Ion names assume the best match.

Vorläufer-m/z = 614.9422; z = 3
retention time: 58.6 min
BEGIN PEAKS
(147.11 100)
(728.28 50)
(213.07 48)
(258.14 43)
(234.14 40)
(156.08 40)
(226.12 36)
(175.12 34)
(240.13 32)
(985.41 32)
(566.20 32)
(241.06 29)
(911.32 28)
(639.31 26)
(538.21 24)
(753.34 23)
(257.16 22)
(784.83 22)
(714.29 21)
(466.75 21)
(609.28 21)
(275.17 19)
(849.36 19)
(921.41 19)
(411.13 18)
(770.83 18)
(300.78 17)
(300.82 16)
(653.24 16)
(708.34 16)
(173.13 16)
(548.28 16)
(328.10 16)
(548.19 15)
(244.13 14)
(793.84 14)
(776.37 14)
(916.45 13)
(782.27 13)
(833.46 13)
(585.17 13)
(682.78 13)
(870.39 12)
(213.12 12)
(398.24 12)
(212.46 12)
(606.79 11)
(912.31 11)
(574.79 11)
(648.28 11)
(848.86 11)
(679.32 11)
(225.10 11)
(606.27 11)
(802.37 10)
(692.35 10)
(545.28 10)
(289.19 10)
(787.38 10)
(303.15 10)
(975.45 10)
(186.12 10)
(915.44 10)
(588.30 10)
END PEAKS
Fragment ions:
  147.11 y1
  213.07 a2
  225.10 HS internal
  241.06 b2
  257.16 y2-H2O
  258.14 y2-NH3
  275.17 y2
  328.10 b3
  411.13 b4-H2O
  466.75 y7²⁺
  538.21 a5
  548.19 b5-H2O
  548.28 y4
  566.20 b5
  609.28 precursor-NH3³⁺
  639.31 y10²⁺
  648.28 b11²⁺
  653.24 b6
  728.28 b12²⁺
  782.27 b7
  784.83 b13²⁺
  802.37 y6-NH3
  848.86 b14²⁺
  849.36 b14²⁺ iso1
  911.32 b8
Possible peptides:
- C[Pyro-carbamidomethyl]PSTHSEELRDC[Carbamidomethyl]IQK (75%)

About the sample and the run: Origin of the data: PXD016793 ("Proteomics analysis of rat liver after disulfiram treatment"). Sample source (organism): Rattus norvegicus. Sample details: strain: Sprague-Dawley; material: liver; treatment: disulfiram; dose: 100 mg/kg body weight; medium: standard diet; time: 12 weeks. Cleaved with trypsin. The spectra come from Q Exactive, and fragmentation was by HCD.